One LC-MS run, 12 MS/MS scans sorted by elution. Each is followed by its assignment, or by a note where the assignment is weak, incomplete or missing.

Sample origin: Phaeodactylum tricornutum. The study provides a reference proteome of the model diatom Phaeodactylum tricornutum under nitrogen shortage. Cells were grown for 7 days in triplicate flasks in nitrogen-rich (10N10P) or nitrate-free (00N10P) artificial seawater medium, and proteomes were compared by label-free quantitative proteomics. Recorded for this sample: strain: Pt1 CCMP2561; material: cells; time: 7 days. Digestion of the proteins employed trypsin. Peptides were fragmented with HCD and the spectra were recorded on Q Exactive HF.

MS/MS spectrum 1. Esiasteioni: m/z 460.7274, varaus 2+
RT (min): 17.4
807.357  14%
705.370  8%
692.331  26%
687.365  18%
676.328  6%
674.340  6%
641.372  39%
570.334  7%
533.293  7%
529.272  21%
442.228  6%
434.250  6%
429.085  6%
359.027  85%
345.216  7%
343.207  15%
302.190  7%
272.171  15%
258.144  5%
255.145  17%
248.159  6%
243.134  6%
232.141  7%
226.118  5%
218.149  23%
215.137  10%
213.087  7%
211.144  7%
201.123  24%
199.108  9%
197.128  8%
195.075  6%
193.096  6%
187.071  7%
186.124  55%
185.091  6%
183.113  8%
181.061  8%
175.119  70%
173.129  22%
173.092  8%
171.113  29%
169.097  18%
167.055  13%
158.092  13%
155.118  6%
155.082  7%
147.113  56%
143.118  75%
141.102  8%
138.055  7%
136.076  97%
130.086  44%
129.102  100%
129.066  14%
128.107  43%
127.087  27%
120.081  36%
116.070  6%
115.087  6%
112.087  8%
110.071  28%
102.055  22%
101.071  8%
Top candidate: IDYGEAPR
Reliability: 0.95
Not ruled out: n/a
Matched intensity: 26%
Backbone bonds with an ion: 6 of 7
Protein match: TNase-like domain-containing protein (PHATRDRAFT_50440, B7GE46)
Protein positions: 677-684
Identified fragments:
807.357  14% = y7
705.370  8% = ?
692.331  26% = y6
687.365  18% = ?
676.328  6% = ?
674.340  6% = ?
641.372  39% = ?
570.334  7% = ?
533.293  7% = ?
529.272  21% = y5
442.228  6% = ?
434.250  6% = ?
429.085  6% = ?
359.027  85% = ?
345.216  7% = ?
343.207  15% = y3
302.190  7% = ?
272.171  15% = y2
258.144  5% = ?
255.145  17% = y2-NH3
248.159  6% = ?
243.134  6% = ?
232.141  7% = ?
226.118  5% = ?
218.149  23% = ?
215.137  10% = ?
213.087  7% = ?
211.144  7% = ?
201.123  24% = a2
199.108  9% = ?
197.128  8% = ?
195.075  6% = ?
193.096  6% = ?
187.071  7% = ?
186.124  55% = ?
185.091  6% = ?
183.113  8% = ?
181.061  8% = ?
175.119  70% = y1
173.129  22% = ?
173.092  8% = ?
171.113  29% = ?
169.097  18% = ?
167.055  13% = ?
158.092  13% = y1-NH3
155.118  6% = ?
155.082  7% = ?
147.113  56% = ?
143.118  75% = ?
141.102  8% = ?
138.055  7% = ?
136.076  97% = immonium Y
130.086  44% = ?
129.102  100% = ?
129.066  14% = ?
128.107  43% = ?
127.087  27% = ?
120.081  36% = ?
116.070  6% = ?
115.087  6% = ?
112.087  8% = immonium R-NH3
110.071  28% = ?
102.055  22% = immonium E
101.071  8% = ?

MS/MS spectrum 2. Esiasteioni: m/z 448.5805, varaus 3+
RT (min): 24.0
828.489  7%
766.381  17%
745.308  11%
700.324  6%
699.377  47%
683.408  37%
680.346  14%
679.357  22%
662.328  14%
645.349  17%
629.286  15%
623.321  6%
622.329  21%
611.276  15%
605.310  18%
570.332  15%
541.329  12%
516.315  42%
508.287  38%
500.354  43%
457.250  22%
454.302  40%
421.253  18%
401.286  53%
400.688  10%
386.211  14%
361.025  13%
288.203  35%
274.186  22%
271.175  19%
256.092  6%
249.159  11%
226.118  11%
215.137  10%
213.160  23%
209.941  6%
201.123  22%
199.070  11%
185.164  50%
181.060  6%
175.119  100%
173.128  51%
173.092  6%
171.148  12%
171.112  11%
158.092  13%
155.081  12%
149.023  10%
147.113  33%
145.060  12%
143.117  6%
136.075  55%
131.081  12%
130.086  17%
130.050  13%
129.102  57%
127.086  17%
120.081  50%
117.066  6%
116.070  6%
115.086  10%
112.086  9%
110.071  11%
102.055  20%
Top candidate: ASDNKNDVVILR
Reliability: 0.95
Not ruled out: n/a
Matched intensity: 23%
Backbone bonds with an ion: 6 of 11
Protein match: Uncharacterized protein (PHATRDRAFT_26173, B7FUC8)
Protein positions: 730-741
Identified fragments:
828.489  7% = y7
766.381  17% = ?
745.308  11% = b7
700.324  6% = ?
699.377  47% = ?
683.408  37% = ?
680.346  14% = ?
679.357  22% = ?
662.328  14% = ?
645.349  17% = ?
629.286  15% = ?
623.321  6% = ?
622.329  21% = ?
611.276  15% = ?
605.310  18% = ?
570.332  15% = ?
541.329  12% = ?
516.315  42% = ?
508.287  38% = ?
500.354  43% = y4
457.250  22% = ?
454.302  40% = ?
421.253  18% = ?
401.286  53% = y3
400.688  10% = ?
386.211  14% = ?
361.025  13% = ?
288.203  35% = y2
274.186  22% = ?
271.175  19% = y2-NH3
256.092  6% = b3-H2O
249.159  11% = ?
226.118  11% = ?
215.137  10% = ?
213.160  23% = ?
209.941  6% = ?
201.123  22% = ?
199.070  11% = ?
185.164  50% = ?
181.060  6% = ?
175.119  100% = y1
173.128  51% = ?
173.092  6% = ?
171.148  12% = ?
171.112  11% = ?
158.092  13% = y1-NH3
155.081  12% = ?
149.023  10% = ?
147.113  33% = ?
145.060  12% = ?
143.117  6% = ?
136.075  55% = ?
131.081  12% = a2
130.086  17% = ?
130.050  13% = ?
129.102  57% = ?
127.086  17% = ?
120.081  50% = ?
117.066  6% = ?
116.070  6% = ?
115.086  10% = ?
112.086  9% = immonium R-NH3
110.071  11% = ?
102.055  20% = ?

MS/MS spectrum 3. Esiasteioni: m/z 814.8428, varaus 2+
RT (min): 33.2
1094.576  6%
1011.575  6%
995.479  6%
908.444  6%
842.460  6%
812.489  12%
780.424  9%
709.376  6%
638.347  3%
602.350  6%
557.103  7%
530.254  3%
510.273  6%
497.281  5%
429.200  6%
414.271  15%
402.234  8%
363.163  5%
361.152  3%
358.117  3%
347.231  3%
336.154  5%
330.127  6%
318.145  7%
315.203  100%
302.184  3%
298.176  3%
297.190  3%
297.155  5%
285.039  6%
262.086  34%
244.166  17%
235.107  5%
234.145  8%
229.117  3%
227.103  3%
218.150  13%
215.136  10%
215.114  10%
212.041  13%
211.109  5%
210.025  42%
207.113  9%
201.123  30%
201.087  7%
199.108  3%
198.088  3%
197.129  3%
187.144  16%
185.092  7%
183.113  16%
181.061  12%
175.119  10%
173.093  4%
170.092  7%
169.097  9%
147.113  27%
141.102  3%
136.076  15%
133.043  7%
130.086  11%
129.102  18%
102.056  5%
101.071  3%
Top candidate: unidentified

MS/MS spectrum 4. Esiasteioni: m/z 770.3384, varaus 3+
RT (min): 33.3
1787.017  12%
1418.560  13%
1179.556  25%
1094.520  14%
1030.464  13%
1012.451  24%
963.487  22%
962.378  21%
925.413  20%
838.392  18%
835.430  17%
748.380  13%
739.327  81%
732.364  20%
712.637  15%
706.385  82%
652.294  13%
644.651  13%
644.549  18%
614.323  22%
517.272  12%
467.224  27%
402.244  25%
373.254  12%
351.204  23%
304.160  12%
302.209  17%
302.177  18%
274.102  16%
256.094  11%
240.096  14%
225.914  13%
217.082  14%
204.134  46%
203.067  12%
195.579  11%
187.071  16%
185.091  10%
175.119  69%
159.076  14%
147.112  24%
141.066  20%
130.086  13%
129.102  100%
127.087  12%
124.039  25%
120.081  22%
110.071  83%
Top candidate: FKGGGDDDTSIGM[+15.9949]SSVSGDEFGK
Reliability: 0.90
Not ruled out: n/a
Matched intensity: 35%
Backbone bonds with an ion: 8 of 22
Protein match: Uncharacterized protein (PHATRDRAFT_45547, B7FY21)
Protein positions: 399-421
Identified fragments:
1787.017  12% = ?
1418.560  13% = ?
1179.556  25% = ?
1094.520  14% = ?
1030.464  13% = ?
1012.451  24% = y10
963.487  22% = ?
962.378  21% = b10-H2O
925.413  20% = y9
838.392  18% = y8
835.430  17% = ?
748.380  13% = ?
739.327  81% = y7
732.364  20% = ?
712.637  15% = ?
706.385  82% = ?
652.294  13% = y6
644.651  13% = ?
644.549  18% = ?
614.323  22% = ?
517.272  12% = ?
467.224  27% = ?
402.244  25% = ?
373.254  12% = ?
351.204  23% = y3
304.160  12% = ?
302.209  17% = ?
302.177  18% = ?
274.102  16% = ?
256.094  11% = ?
240.096  14% = ?
225.914  13% = ?
217.082  14% = ?
204.134  46% = y2
203.067  12% = ?
195.579  11% = ?
187.071  16% = ?
185.091  10% = ?
175.119  69% = ?
159.076  14% = ?
147.112  24% = y1
141.066  20% = ?
130.086  13% = y1-NH3
129.102  100% = y1-H2O
127.087  12% = ?
124.039  25% = ?
120.081  22% = immonium F
110.071  83% = ?

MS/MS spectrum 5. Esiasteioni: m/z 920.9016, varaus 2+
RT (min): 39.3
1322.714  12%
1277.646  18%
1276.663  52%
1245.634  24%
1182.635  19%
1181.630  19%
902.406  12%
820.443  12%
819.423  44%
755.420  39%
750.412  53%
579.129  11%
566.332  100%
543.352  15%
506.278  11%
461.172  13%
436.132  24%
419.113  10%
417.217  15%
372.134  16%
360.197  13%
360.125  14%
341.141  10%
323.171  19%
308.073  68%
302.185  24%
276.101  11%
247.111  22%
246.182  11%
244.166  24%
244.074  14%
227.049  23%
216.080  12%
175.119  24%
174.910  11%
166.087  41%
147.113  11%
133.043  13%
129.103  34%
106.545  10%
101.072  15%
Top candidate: C[+57.0215]M[+15.9949]QC[+57.0215]PESLPDM[+15.9949]TIVK
Reliability: 0.90
Not ruled out: n/a
Matched intensity: 36%
Backbone bonds with an ion: 6 of 14
Protein match: MI domain-containing protein (PHATRDRAFT_47943, B7G5G1)
Protein positions: 331-345
Identified fragments:
1322.714  12% = ?
1277.646  18% = ?
1276.663  52% = ?
1245.634  24% = y11
1182.635  19% = ?
1181.630  19% = ?
902.406  12% = ?
820.443  12% = ?
819.423  44% = y7
755.420  39% = ?
750.412  53% = ?
579.129  11% = b4-NH3
566.332  100% = ?
543.352  15% = y5-CH4SO
506.278  11% = ?
461.172  13% = internal PDM[+15.9949]T
436.132  24% = b3
419.113  10% = b3-NH3
417.217  15% = ?
372.134  16% = b3-CH4SO
360.197  13% = ?
360.125  14% = internal PDM[+15.9949]
341.141  10% = ?
323.171  19% = ?
308.073  68% = b2
302.185  24% = ?
276.101  11% = ?
247.111  22% = ?
246.182  11% = y2
244.166  24% = ?
244.074  14% = b2-CH4SO
227.049  23% = ?
216.080  12% = ?
175.119  24% = ?
174.910  11% = ?
166.087  41% = ?
147.113  11% = y1
133.043  13% = a1
129.103  34% = y1-H2O
106.545  10% = ?
101.072  15% = immonium Q

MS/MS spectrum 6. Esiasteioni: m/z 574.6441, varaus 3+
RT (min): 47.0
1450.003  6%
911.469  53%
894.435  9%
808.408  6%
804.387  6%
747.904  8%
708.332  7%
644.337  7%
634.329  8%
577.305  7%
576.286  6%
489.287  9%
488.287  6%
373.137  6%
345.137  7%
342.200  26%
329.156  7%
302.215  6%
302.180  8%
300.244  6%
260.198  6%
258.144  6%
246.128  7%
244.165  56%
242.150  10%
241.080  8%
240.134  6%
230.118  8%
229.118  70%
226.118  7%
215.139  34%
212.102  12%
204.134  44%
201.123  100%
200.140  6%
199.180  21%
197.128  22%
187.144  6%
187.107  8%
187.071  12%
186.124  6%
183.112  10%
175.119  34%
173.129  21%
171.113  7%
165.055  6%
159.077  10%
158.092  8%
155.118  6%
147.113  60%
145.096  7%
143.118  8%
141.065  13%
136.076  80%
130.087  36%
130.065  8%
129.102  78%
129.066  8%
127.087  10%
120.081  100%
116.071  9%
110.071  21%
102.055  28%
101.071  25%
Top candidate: VEILDLQPRPNQDGK
Reliability: 0.90
Not ruled out: n/a
Matched intensity: 44%
Backbone bonds with an ion: 6 of 14
Protein match: Formamidase (PTTT1_LOCUS40112, A0A8J9XAC2)
Protein positions: 129-143
Identified fragments:
1450.003  6% = ?
911.469  53% = y8
894.435  9% = y8-NH3
808.408  6% = ?
804.387  6% = ?
747.904  8% = ?
708.332  7% = ?
644.337  7% = ?
634.329  8% = y11²⁺
577.305  7% = ?
576.286  6% = ?
489.287  9% = ?
488.287  6% = ?
373.137  6% = ?
345.137  7% = ?
342.200  26% = b3
329.156  7% = ?
302.215  6% = ?
302.180  8% = ?
300.244  6% = ?
260.198  6% = ?
258.144  6% = ?
246.128  7% = ?
244.165  56% = ?
242.150  10% = ?
241.080  8% = ?
240.134  6% = ?
230.118  8% = ?
229.118  70% = b2
226.118  7% = ?
215.139  34% = ?
212.102  12% = ?
204.134  44% = y2
201.123  100% = a2
200.140  6% = ?
199.180  21% = ?
197.128  22% = ?
187.144  6% = ?
187.107  8% = y2-NH3
187.071  12% = ?
186.124  6% = y2-H2O
183.112  10% = ?
175.119  34% = ?
173.129  21% = ?
171.113  7% = ?
165.055  6% = ?
159.077  10% = ?
158.092  8% = ?
155.118  6% = ?
147.113  60% = y1
145.096  7% = ?
143.118  8% = ?
141.065  13% = ?
136.076  80% = ?
130.087  36% = y1-NH3
130.065  8% = ?
129.102  78% = y1-H2O
129.066  8% = ?
127.087  10% = ?
120.081  100% = ?
116.071  9% = ?
110.071  21% = ?
102.055  28% = immonium E
101.071  25% = immonium Q

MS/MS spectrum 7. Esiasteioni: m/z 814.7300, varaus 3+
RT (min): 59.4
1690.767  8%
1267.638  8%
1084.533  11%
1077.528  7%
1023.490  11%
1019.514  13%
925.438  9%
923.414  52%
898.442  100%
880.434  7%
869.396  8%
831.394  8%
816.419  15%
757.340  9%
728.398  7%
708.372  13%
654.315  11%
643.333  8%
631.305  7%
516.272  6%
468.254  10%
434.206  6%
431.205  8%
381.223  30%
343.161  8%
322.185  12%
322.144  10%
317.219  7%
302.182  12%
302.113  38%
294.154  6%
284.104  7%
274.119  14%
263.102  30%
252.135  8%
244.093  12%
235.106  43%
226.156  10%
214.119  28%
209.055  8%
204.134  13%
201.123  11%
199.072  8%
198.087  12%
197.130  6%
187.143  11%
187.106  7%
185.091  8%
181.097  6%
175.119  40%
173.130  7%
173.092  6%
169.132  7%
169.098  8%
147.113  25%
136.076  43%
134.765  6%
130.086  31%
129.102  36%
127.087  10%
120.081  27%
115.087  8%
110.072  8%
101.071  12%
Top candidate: VNETNESIETIQSVPFGESPHK
Reliability: 0.90
Not ruled out: n/a
Matched intensity: 36%
Backbone bonds with an ion: 8 of 21
Protein match: Uncharacterized protein (PHATRDRAFT_45990, B7FZE8)
Protein positions: 257-278
Identified fragments:
1690.767  8% = ?
1267.638  8% = ?
1084.533  11% = y10
1077.528  7% = ?
1023.490  11% = ?
1019.514  13% = ?
925.438  9% = ?
923.414  52% = ?
898.442  100% = y8
880.434  7% = y8-H2O
869.396  8% = b8-H2O
831.394  8% = ?
816.419  15% = ?
757.340  9% = ?
728.398  7% = ?
708.372  13% = ?
654.315  11% = y6
643.333  8% = ?
631.305  7% = ?
516.272  6% = ?
468.254  10% = y4
434.206  6% = ?
431.205  8% = ?
381.223  30% = y3
343.161  8% = b3
322.185  12% = ?
322.144  10% = ?
317.219  7% = ?
302.182  12% = ?
302.113  38% = ?
294.154  6% = ?
284.104  7% = ?
274.119  14% = ?
263.102  30% = ?
252.135  8% = ?
244.093  12% = ?
235.106  43% = ?
226.156  10% = ?
214.119  28% = b2
209.055  8% = ?
204.134  13% = ?
201.123  11% = ?
199.072  8% = ?
198.087  12% = ?
197.130  6% = ?
187.143  11% = ?
187.106  7% = ?
185.091  8% = ?
181.097  6% = ?
175.119  40% = ?
173.130  7% = ?
173.092  6% = ?
169.132  7% = ?
169.098  8% = ?
147.113  25% = y1
136.076  43% = ?
134.765  6% = ?
130.086  31% = y1-NH3
129.102  36% = y1-H2O
127.087  10% = ?
120.081  27% = immonium F
115.087  8% = ?
110.072  8% = immonium H
101.071  12% = immonium Q

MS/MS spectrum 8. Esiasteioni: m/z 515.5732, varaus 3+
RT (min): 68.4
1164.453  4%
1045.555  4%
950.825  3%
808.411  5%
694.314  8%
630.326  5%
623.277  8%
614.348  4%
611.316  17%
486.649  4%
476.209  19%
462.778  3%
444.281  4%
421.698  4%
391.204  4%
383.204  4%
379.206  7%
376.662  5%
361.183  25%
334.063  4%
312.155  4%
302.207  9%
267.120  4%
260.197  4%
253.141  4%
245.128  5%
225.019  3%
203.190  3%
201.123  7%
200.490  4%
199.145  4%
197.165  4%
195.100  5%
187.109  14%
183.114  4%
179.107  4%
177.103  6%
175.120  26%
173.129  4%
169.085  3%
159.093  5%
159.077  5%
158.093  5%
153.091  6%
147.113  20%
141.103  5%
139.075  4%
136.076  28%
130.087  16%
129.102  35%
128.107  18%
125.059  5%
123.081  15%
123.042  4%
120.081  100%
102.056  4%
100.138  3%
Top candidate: FKDPFTDAFDGER
Reliability: 0.95
Not ruled out: n/a
Matched intensity: 36%
Backbone bonds with an ion: 5 of 12
Protein match: Uncharacterized protein (PTTT1_LOCUS4975, A0A8J9SEJ0)
Protein positions: 167-179
Identified fragments:
1164.453  4% = ?
1045.555  4% = ?
950.825  3% = ?
808.411  5% = ?
694.314  8% = y6
630.326  5% = ?
623.277  8% = y5
614.348  4% = ?
611.316  17% = ?
486.649  4% = ?
476.209  19% = y4
462.778  3% = ?
444.281  4% = ?
421.698  4% = ?
391.204  4% = ?
383.204  4% = ?
379.206  7% = ?
376.662  5% = ?
361.183  25% = y3
334.063  4% = ?
312.155  4% = ?
302.207  9% = ?
267.120  4% = ?
260.197  4% = ?
253.141  4% = ?
245.128  5% = ?
225.019  3% = ?
203.190  3% = ?
201.123  7% = ?
200.490  4% = ?
199.145  4% = ?
197.165  4% = ?
195.100  5% = ?
187.109  14% = ?
183.114  4% = ?
179.107  4% = ?
177.103  6% = ?
175.120  26% = y1
173.129  4% = ?
169.085  3% = ?
159.093  5% = ?
159.077  5% = ?
158.093  5% = y1-NH3
153.091  6% = ?
147.113  20% = ?
141.103  5% = ?
139.075  4% = ?
136.076  28% = ?
130.087  16% = ?
129.102  35% = ?
128.107  18% = ?
125.059  5% = ?
123.081  15% = ?
123.042  4% = ?
120.081  100% = immonium F
102.056  4% = immonium E
100.138  3% = ?

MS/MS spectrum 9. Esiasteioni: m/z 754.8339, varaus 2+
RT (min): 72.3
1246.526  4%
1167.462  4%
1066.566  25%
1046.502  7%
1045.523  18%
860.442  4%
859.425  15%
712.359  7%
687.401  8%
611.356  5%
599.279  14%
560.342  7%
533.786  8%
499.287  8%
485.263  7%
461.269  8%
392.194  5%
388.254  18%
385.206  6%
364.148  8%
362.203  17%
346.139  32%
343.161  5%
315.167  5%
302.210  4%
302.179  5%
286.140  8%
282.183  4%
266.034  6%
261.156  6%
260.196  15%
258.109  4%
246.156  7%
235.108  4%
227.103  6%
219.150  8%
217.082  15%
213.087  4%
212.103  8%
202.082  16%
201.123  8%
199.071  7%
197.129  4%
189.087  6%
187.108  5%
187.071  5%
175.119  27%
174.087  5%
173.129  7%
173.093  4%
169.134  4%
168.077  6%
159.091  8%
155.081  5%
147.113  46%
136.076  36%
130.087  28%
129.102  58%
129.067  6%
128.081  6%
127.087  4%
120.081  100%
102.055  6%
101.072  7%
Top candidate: NSDFGEFLSSSYR
Reliability: 0.75
Not ruled out: n/a
Identified fragments:
1246.526  4% = ?
1167.462  4% = ?
1066.566  25% = ?
1046.502  7% = ?
1045.523  18% = ?
860.442  4% = ?
859.425  15% = y7
712.359  7% = y6
687.401  8% = ?
611.356  5% = ?
599.279  14% = y5
560.342  7% = ?
533.786  8% = ?
499.287  8% = ?
485.263  7% = ?
461.269  8% = ?
392.194  5% = ?
388.254  18% = ?
385.206  6% = ?
364.148  8% = ?
362.203  17% = ?
346.139  32% = ?
343.161  5% = ?
315.167  5% = ?
302.210  4% = ?
302.179  5% = ?
286.140  8% = ?
282.183  4% = ?
266.034  6% = ?
261.156  6% = ?
260.196  15% = ?
258.109  4% = ?
246.156  7% = ?
235.108  4% = ?
227.103  6% = ?
219.150  8% = ?
217.082  15% = ?
213.087  4% = ?
212.103  8% = ?
202.082  16% = b2
201.123  8% = ?
199.071  7% = ?
197.129  4% = ?
189.087  6% = ?
187.108  5% = ?
187.071  5% = ?
175.119  27% = y1
174.087  5% = a2
173.129  7% = ?
173.093  4% = ?
169.134  4% = ?
168.077  6% = ?
159.091  8% = ?
155.081  5% = ?
147.113  46% = ?
136.076  36% = immonium Y
130.087  28% = ?
129.102  58% = ?
129.067  6% = ?
128.081  6% = ?
127.087  4% = ?
120.081  100% = immonium F
102.055  6% = immonium E
101.072  7% = ?
Looks chimeric with: DTFVTVDGLVVTNK (2+), giving y1 147.11, b2 217.08, y2 261.16, y3 362.20, b3 364.15, y4 461.27, y5 560.34

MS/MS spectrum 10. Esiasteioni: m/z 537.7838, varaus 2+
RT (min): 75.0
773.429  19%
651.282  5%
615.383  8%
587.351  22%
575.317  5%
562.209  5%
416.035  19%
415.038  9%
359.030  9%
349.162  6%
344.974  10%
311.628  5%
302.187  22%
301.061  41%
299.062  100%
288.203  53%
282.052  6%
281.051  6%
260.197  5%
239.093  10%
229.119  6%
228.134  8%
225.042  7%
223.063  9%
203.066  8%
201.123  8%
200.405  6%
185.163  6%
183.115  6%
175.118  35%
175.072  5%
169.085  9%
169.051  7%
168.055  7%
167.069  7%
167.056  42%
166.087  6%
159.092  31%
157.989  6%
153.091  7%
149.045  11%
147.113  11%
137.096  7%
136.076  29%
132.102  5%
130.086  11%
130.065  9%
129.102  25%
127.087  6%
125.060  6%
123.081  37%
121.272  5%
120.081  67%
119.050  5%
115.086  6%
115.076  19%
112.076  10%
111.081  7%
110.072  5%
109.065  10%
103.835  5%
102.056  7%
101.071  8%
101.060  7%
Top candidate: SDVWALDLR
Reliability: 0.80
Not ruled out: n/a
Identified fragments:
773.429  19% = y6
651.282  5% = ?
615.383  8% = ?
587.351  22% = y5
575.317  5% = ?
562.209  5% = ?
416.035  19% = ?
415.038  9% = ?
359.030  9% = ?
349.162  6% = ?
344.974  10% = ?
311.628  5% = ?
302.187  22% = ?
301.061  41% = ?
299.062  100% = ?
288.203  53% = y2
282.052  6% = ?
281.051  6% = ?
260.197  5% = ?
239.093  10% = ?
229.119  6% = ?
228.134  8% = ?
225.042  7% = ?
223.063  9% = ?
203.066  8% = b2
201.123  8% = ?
200.405  6% = ?
185.163  6% = ?
183.115  6% = ?
175.118  35% = y1
175.072  5% = a2
169.085  9% = ?
169.051  7% = ?
168.055  7% = ?
167.069  7% = ?
167.056  42% = ?
166.087  6% = ?
159.092  31% = immonium W
157.989  6% = ?
153.091  7% = ?
149.045  11% = ?
147.113  11% = ?
137.096  7% = ?
136.076  29% = ?
132.102  5% = ?
130.086  11% = ?
130.065  9% = ?
129.102  25% = ?
127.087  6% = ?
125.060  6% = ?
123.081  37% = ?
121.272  5% = ?
120.081  67% = ?
119.050  5% = ?
115.086  6% = ?
115.076  19% = ?
112.076  10% = ?
111.081  7% = ?
110.072  5% = ?
109.065  10% = ?
103.835  5% = ?
102.056  7% = ?
101.071  8% = ?
101.060  7% = ?

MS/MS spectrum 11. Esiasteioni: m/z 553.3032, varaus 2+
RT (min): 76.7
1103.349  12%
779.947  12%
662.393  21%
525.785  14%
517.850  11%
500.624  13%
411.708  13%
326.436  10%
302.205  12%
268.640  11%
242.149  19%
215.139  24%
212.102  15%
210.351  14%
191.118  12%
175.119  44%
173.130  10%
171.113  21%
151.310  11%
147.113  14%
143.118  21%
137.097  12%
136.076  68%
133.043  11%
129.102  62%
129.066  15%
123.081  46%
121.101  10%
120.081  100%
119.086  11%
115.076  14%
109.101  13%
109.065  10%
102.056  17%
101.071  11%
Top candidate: unassigned

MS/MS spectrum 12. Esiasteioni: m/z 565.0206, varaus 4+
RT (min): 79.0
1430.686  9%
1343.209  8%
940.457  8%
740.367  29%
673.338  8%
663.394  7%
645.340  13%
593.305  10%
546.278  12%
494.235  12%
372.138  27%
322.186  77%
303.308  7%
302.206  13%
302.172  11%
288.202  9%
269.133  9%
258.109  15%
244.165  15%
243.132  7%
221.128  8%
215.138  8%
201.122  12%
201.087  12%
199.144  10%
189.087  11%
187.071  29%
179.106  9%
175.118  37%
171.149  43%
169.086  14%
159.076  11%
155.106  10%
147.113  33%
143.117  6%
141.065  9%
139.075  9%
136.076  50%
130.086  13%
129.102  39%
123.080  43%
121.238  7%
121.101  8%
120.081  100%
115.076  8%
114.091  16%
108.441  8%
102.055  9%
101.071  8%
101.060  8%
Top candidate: not identified